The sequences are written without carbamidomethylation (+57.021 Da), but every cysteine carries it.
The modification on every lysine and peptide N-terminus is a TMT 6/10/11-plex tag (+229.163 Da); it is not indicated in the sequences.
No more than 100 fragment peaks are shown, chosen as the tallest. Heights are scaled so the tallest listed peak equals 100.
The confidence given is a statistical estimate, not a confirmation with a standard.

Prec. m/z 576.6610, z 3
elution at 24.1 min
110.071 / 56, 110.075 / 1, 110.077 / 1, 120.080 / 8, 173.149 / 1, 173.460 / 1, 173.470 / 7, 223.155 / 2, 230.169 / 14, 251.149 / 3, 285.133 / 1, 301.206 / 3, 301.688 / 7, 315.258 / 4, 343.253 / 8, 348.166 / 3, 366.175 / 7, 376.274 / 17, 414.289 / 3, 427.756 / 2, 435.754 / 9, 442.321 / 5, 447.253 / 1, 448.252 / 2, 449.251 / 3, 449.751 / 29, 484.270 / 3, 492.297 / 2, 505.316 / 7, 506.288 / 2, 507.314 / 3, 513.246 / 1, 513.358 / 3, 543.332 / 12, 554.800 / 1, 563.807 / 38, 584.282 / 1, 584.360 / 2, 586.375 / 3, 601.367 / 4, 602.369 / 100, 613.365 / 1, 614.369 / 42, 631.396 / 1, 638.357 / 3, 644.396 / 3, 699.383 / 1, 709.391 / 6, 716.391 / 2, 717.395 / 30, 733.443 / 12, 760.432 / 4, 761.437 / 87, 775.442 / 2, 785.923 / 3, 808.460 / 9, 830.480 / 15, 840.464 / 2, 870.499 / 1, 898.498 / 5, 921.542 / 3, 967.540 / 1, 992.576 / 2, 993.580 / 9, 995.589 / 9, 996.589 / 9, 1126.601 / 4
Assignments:
y1 +K 376.274
y2 +E 505.316
y3 +P 602.369
y3(2+) 301.688
y4 +D 717.395
y5 +L 830.480
y6 +H 967.540
y6(2+) 484.270
b1 +A 301.206
b2 +L 414.289
b3 +E 543.332
b4 +A 614.369
b5 +F 761.437
b6 +H 898.498
b6(2+) 449.751
b7(2+) +L 506.288
b8 +D 1126.601
b8(2+) 563.807
y3-H2O 584.360
y4-H2O 699.383
b8-H2O(2+) 554.800
a4 586.375
a5 733.443
a6 870.499
internal HL-CO 223.155
internal HL 251.149
internal FH 285.133
internal HLD 366.175
internal FHLD 513.246
imm(H) 110.071
imm(F) 120.080
tag ion 230.169
Candidates, best first:
#1 ALEAFHLDPEK (99%)
Calculated monoisotopic mass: 1726.9660 Da | Protein match: Serine hydroxymethyltransferase (CTHT_0016310, G0S282) | Location: 99-109 | Taxon: Chaetomium thermophilum | Order not shown by the fragments: none

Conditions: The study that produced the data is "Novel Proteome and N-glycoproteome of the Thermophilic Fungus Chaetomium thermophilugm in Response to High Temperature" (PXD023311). organism=Thermochaetoides thermophila. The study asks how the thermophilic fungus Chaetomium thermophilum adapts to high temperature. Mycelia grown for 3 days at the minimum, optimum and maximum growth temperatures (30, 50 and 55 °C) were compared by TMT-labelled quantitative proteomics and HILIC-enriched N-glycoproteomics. Conditions of this sample: strain: CGMCC 3.17990; material: mycelium; medium: CCM medium; time: 3 days growth; temperature: 30, 50 and 55 °C mixed in one TMT set; fraction: 14. Cleaved with trypsin. Peptides were fragmented with HCD and the spectra were recorded on Q Exactive Plus.